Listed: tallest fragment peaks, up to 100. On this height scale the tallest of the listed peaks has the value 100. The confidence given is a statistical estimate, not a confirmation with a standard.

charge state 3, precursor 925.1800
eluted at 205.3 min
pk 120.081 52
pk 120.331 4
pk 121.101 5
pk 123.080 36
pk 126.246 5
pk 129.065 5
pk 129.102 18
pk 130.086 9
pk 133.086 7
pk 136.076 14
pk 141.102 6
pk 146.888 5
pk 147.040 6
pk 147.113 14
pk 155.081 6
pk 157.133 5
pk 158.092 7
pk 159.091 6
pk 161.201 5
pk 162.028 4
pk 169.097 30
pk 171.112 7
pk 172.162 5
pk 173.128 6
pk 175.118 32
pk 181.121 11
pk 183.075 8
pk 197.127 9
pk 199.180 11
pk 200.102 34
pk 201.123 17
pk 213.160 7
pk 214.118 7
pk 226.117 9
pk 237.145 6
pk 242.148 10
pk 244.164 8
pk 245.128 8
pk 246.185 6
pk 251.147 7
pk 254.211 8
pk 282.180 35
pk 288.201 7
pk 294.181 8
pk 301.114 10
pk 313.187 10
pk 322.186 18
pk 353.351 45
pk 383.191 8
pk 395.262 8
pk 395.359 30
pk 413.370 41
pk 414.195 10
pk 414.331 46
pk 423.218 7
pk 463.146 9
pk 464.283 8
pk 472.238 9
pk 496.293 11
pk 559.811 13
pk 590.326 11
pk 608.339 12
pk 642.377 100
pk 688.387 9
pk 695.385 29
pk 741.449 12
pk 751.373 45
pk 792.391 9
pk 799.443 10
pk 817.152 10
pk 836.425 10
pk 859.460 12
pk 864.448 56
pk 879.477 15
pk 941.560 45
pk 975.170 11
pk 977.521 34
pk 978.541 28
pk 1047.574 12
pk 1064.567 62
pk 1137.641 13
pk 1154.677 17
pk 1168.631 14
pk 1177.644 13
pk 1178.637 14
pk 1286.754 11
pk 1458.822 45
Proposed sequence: AQIQTVIDANIFPALISILQTAEFR at M+1 (prob. 85%)
Modifications: none
Formula: C127H206N32O37
Matched intensity: 34%
Bond coverage: 11 of 24
Protein: Importin subunit alpha-5 (KPNA1, P52294)
Residues: 371-395
Observed mass: 2772.518 Da (M+1 peak)
Peak annotations:
immonium F 120.081
y1-NH3 158.092
y1 175.118
b2-NH3 183.075
b2 200.102
y3^2+ 226.117
int(PAL) 282.180
int(DAN) 301.114
b3 313.187
y2 322.186
int(PALI) 395.262
int(IDAN) 414.195
y6 751.373
y7 864.448
y8 977.521
y9 1064.567
y10 1177.644
y10 M+1 1178.637
y13 1458.822

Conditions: This sample is of Homo sapiens origin. enzyme=trypsin. Ion dissociation was performed by HCD.